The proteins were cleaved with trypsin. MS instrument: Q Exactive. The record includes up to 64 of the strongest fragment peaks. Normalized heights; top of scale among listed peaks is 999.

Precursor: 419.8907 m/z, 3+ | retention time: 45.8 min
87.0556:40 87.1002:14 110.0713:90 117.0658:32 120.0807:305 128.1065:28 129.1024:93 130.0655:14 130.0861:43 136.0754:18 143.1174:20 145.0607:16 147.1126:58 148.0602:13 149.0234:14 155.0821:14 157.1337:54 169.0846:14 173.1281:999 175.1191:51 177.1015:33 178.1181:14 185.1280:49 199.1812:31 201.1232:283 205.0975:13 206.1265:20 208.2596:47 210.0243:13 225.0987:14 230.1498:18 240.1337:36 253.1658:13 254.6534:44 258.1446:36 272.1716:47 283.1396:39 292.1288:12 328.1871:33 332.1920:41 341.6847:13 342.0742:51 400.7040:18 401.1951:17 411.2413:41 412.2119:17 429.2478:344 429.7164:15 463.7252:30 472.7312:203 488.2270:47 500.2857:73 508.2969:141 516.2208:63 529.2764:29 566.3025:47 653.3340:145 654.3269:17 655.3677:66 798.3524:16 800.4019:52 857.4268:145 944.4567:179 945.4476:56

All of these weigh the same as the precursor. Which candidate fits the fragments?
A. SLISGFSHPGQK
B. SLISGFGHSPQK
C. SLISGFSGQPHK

Choice A (SLISGFSHPGQK).

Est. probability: 0.99
Annotation:
110.0713	imm. H
117.0658	internal SG-CO
120.0807	imm. F
129.1024	y1-H2O
130.0861	y1-NH3
145.0607	internal SG
147.1126	y1
155.0821	internal PG
173.1281	a2
177.1015	internal GF-CO
201.1232	b2
205.0975	internal GF
225.0987	internal SH
258.1446	y2-NH3
283.1396	internal PGQ
292.1288	internal SGF
332.1920	y3
400.7040	y7²⁺
429.2478	y4
463.7252	y9-H2O²⁺
472.7312	y9²⁺
529.2764	y10²⁺
566.3025	y5
653.3340	y6
800.4019	y7
857.4268	y8
944.4567	y9